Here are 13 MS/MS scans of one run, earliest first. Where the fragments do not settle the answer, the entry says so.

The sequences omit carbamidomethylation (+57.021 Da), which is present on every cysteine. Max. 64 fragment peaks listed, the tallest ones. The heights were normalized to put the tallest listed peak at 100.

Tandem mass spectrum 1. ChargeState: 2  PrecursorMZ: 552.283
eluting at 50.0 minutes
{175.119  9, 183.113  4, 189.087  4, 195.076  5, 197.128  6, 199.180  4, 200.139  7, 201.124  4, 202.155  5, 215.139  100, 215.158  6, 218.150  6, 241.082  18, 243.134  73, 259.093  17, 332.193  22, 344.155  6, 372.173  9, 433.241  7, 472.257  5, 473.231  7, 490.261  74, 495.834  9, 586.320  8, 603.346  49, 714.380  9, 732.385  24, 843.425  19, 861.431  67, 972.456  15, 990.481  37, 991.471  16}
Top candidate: none found

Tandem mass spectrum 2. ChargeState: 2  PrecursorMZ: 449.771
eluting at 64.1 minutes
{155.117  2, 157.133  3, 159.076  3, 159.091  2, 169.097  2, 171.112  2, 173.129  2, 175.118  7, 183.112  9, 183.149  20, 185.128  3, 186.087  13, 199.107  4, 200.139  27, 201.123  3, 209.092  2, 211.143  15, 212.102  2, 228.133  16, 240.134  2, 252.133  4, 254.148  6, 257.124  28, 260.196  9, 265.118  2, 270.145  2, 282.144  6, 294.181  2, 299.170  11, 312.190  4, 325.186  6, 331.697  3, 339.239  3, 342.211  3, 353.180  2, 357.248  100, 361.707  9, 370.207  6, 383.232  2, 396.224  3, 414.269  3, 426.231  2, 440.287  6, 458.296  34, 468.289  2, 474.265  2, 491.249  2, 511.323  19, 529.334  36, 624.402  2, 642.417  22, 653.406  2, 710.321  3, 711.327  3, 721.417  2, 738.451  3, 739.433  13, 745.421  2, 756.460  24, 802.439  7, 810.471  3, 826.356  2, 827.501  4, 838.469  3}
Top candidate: AANLATPIK
How sure: 99%
Interpreted peaks: y2 260.196 | y3 357.248 | y4 458.296 | y5 529.334 | y6 642.417 | y7 756.460 | y8 827.501 | b3 257.124 | b4 370.207 | y3-18 339.239 | y4-18 440.287 | y5-18 511.323 | y6-18 624.402 | y7-18 738.451 | y7-17 739.433 | y8-17 810.471 | b4-17 353.180 | a4 342.211 | internal-LA-28 157.133 | internal-TP-28 171.112 | internal-PI-28 183.149 | internal-LA 185.128 | internal-AN 186.087 | internal-TP 199.107 | internal-NL-28 200.139 | internal-PI 211.143 | internal-NL 228.133 | internal-ATP-18 252.133 | internal-ATP 270.145 | internal-TPI-18 294.181 | internal-ANL 299.170 | internal-TPI 312.190

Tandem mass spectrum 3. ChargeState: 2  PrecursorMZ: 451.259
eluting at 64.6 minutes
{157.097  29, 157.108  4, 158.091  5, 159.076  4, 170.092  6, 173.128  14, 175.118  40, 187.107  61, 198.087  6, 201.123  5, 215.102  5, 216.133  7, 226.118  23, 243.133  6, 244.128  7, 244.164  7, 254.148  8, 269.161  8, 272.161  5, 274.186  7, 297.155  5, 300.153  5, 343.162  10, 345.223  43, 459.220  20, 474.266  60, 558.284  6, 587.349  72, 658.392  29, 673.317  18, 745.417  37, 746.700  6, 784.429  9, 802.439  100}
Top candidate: VGSALEAVR
How sure: 99%
Interpreted peaks: y1 175.118 | y2 274.186 | y3 345.223 | y4 474.266 | y5 587.349 | y6 658.392 | y7 745.417 | y8 802.439 | b2 157.097 | b3 244.128 | y1-18 157.108 | y1-17 158.091 | y8-18 784.429 | b3-18 226.118 | b4-18 297.155 | a3 216.133 | internal-SA 159.076 | internal-LE 243.133 | internal-SAL-18 254.148 | internal-SAL 272.161 | internal-EAV 300.153

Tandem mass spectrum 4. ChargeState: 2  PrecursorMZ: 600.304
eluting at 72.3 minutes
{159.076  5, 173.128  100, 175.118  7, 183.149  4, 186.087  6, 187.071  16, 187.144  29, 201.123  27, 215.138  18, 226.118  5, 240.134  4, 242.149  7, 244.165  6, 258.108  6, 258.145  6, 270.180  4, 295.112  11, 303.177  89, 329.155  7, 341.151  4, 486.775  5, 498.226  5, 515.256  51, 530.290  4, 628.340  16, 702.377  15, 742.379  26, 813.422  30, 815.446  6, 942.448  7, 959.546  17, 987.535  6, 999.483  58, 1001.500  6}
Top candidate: SLGEANLPDQR
How sure: 99%
Interpreted peaks: y1 175.118 | y2 303.177 | y4 515.256 | y5 628.340 | y6 742.379 | y7 813.422 | y9 999.483 | b2 201.123 | b3 258.145 | y4-17 498.226 | b3-18 240.134 | a2 173.128 | internal-GE-28 159.076 | internal-AN 186.087 | internal-GE 187.071 | internal-GEA 258.108

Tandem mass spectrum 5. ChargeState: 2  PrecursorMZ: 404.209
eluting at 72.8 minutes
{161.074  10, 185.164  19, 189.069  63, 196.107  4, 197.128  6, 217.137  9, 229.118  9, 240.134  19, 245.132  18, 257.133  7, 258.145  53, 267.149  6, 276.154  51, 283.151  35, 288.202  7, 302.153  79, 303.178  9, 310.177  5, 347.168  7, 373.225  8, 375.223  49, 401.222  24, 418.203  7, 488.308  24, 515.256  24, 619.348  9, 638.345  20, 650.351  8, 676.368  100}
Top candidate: unknown

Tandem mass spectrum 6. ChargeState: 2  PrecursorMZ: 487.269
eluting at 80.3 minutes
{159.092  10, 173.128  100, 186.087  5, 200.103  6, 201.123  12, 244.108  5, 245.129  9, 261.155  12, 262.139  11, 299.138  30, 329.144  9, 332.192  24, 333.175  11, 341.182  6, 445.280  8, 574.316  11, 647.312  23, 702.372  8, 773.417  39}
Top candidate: SIAQE(+14.02)VAGGK
How sure: 80%
Close rivals: something unlisted, probability 20%
Interpreted peaks: y3 261.155 | y4 332.192 | y6 574.316 | y7 702.372 | y8 773.417 | b2 201.123 | a2 173.128 | internal-AGG 186.087 | internal-AQ 200.103

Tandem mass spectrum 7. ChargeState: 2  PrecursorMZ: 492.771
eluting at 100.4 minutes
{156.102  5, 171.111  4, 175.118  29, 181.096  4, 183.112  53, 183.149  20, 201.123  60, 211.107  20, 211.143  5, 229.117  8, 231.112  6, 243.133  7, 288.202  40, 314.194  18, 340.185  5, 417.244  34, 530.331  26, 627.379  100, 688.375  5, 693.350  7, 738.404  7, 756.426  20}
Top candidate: EVEPLELR
How sure: 99%
Interpreted peaks: y1 175.118 | y2 288.202 | y3 417.244 | y4 530.331 | y5 627.379 | y5^2 314.194 | y6 756.426 | b2 229.117 | y6-18 738.404 | b2-18 211.107 | a2 201.123 | internal-PL-28 183.149 | internal-PL 211.143 | internal-LE 243.133 | internal-EPL 340.185

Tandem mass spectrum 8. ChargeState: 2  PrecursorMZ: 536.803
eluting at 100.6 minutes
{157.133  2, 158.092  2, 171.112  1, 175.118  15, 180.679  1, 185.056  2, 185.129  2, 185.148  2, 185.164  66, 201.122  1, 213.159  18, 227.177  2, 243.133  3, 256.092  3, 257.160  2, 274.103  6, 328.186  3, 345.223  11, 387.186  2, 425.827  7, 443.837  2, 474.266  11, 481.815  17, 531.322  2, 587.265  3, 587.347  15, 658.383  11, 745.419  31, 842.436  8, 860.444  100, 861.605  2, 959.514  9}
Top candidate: IVDE(+14.02)AKEVR
How sure: 75%
Close rivals: IVDAEEKLR, probability 10%; something unlisted, probability 15%
Interpreted peaks, taking the likeliest candidate: y1 175.118 | y4 531.322 | y6 745.419 | y7 860.444 | y8 959.514 | b2 213.159 | b3 328.186 | y1-17 158.092 | y2-17 257.160 | y7-18 842.436 | a2 185.164

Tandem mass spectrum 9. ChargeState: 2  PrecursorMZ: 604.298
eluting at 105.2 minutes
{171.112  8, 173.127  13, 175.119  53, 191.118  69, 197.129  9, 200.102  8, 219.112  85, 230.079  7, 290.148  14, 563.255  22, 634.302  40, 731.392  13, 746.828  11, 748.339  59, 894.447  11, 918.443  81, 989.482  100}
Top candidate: FAAGLNACLDR
How sure: 99%
Interpreted peaks: y1 175.119 | y4 563.255 | y5 634.302 | y6 748.339 | y9 989.482 | b2 219.112 | b3 290.148 | b9 918.443 | a2 191.118 | internal-GL 171.112 | internal-AAG 200.102

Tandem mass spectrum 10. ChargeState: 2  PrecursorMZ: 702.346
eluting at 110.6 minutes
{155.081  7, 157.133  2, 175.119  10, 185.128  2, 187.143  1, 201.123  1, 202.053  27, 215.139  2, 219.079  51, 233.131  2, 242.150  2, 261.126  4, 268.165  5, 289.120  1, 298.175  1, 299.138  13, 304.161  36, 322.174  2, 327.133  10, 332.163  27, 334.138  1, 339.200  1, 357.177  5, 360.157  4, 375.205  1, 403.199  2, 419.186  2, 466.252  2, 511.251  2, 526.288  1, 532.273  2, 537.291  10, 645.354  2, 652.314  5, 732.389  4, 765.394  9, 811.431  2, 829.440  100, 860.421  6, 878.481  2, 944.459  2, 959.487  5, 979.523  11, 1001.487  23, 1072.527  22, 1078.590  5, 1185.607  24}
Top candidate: AM(+15.99)LAGDPSILDER
How sure: 99%
Interpreted peaks: y1 175.119 | y2 304.161 | y3 419.186 | y4 532.273 | y5 645.354 | y6 732.389 | y7 829.440 | y8 944.459 | y9 1001.487 | y10 1072.527 | y11 1185.607 | b2 219.079 | b3 332.163 | b4 403.199 | y7-18 811.431 | b2-64 155.081 | b3-64 268.165 | b4-64 339.200 | b6-64 511.251 | a4 375.205 | internal-LA-28 157.133 | internal-LA 185.128 | internal-SI 201.123 | internal-M(+15.99)L-28 233.131 | internal-LAG 242.150 | internal-M(+15.99)L 261.126 | internal-PSI 298.175 | internal-LAGD 357.177 | internal-PSILD 526.288

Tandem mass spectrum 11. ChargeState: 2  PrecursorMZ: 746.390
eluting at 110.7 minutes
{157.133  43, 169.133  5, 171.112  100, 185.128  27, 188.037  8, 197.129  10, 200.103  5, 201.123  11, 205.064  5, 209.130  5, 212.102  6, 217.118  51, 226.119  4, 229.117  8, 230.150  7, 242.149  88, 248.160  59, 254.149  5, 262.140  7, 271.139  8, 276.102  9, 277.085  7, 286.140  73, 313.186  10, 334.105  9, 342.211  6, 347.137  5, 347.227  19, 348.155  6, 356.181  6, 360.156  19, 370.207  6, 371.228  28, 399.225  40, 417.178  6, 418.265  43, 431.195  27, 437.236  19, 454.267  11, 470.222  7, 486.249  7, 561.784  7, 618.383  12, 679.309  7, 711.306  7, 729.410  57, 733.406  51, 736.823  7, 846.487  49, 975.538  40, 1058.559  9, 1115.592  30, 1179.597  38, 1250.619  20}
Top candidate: AVAAGM(+15.99)ELDSIAVTK
How sure: 99%
Interpreted peaks: y2 248.160 | y3 347.227 | y4 418.265 | y6 618.383 | y7 733.406 | y8 846.487 | y9 975.538 | y10^2 561.784 | y11 1179.597 | y12 1250.619 | b2 171.112 | b3 242.149 | b4 313.186 | b5 370.207 | y2-18 230.150 | y11-64 1115.592 | a5 342.211 | internal-IA-28 157.133 | internal-IA 185.128 | internal-AAG 200.103 | internal-SI 201.123 | internal-GM(+15.99) 205.064 | internal-LD 229.117 | internal-AGM(+15.99) 276.102 | internal-M(+15.99)E 277.085 | internal-GM(+15.99)E 334.105 | internal-AAGM(+15.99) 347.137 | internal-SIAV 371.228

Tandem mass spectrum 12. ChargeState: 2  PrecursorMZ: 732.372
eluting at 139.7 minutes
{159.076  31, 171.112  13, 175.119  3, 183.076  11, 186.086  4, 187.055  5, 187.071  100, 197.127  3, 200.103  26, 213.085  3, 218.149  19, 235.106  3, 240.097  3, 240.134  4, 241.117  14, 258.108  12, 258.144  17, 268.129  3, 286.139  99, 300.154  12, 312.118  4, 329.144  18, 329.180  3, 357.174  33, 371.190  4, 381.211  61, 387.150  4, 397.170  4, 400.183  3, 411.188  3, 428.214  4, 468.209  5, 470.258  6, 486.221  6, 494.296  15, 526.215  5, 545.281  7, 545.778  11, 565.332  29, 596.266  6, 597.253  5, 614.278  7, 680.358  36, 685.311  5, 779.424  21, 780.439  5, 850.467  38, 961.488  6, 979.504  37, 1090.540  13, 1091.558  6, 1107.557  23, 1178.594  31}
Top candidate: DAVAQEAVDAIYAK
How sure: 99%
Interpreted peaks: y2 218.149 | y3 381.211 | y4 494.296 | y5 565.332 | y6 680.358 | y7 779.424 | y8 850.467 | y9 979.504 | y10 1107.557 | y11 1178.594 | b2 187.071 | b3 286.139 | b4 357.174 | b6 614.278 | b7 685.311 | y9-18 961.488 | y10-17 1090.540 | y10-18^2 545.281 | y10-17^2 545.778 | b3-18 268.129 | b5-17 468.209 | b6-18 596.266 | b6-17 597.253 | a2 159.076 | a3 258.144 | a4 329.180 | internal-AV 171.112 | internal-AQ 200.103 | internal-YA 235.106 | internal-QE-18 240.097 | internal-QE 258.108 | internal-EAV 300.154 | internal-AQE 329.144 | internal-AQEA 400.183 | internal-VAQE 428.214

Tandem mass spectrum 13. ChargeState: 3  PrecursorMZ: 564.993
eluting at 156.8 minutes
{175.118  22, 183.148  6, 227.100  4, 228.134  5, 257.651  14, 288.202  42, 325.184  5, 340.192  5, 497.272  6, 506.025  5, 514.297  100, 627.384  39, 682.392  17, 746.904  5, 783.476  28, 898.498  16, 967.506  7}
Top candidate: unidentified

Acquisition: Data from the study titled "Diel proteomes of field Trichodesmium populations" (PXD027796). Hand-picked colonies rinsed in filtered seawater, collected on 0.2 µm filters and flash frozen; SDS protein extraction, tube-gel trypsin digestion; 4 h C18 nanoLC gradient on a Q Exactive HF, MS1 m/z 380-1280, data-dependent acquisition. Conditions of this sample: organism: Trichodesmium; material: colonies of mixed morphology; setting: open ocean surface, subtropical Atlantic; extract: SDS protein extract, tryptic digest. Protein digestion was performed with trypsin. Data acquired on Q Exactive HF.